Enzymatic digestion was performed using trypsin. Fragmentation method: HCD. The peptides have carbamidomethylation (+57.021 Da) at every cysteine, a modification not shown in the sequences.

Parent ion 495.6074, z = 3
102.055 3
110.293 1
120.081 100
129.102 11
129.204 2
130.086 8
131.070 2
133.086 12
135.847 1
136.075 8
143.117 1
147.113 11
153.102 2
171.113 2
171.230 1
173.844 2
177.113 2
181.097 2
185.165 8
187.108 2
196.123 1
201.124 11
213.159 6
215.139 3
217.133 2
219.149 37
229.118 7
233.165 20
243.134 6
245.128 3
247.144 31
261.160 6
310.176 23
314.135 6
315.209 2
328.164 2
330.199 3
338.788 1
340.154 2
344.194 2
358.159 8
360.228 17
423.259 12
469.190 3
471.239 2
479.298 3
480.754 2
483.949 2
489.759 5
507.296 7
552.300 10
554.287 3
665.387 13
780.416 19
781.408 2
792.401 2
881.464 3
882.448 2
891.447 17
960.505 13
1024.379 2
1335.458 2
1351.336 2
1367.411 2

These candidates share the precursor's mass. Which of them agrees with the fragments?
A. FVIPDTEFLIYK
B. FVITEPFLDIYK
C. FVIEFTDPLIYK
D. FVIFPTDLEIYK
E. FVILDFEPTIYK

Option D. Looking at matched b and y ions, we get 5 for A, 5 for B, 5 for C, 11 for D and 5 for E.

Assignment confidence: 99%
Peak identities:
* 147.113 = y1
* 310.176 = y2
* 423.259 = y3
* 552.300 = y4
* 665.387 = y5
* 780.416 = y6
* 881.464 = y7
* 489.759 = y8²⁺
* 247.144 = b2
* 360.228 = b3
* 507.296 = b4
* 129.102 = y1-H2O
* 130.086 = y1-NH3
* 960.505 = y8-H2O
* 480.754 = y8-H2O²⁺
* 554.287 = y9-H2O²⁺
* 219.149 = a2
* 479.298 = a4
* 185.165 = internal-VI-CO
* 201.124 = internal-DL-CO
* 213.159 = internal-VI
* 215.139 = internal-LE-CO
* 217.133 = internal-FP-CO
* 229.118 = internal-DL
* 233.165 = internal-IF-CO
* 243.134 = internal-LE
* 245.128 = internal-FP
* 261.160 = internal-IF
* 314.135 = internal-PTD
* 358.159 = internal-DLE
* 102.055 = E immonium
* 120.081 = F immonium
* 136.075 = Y immonium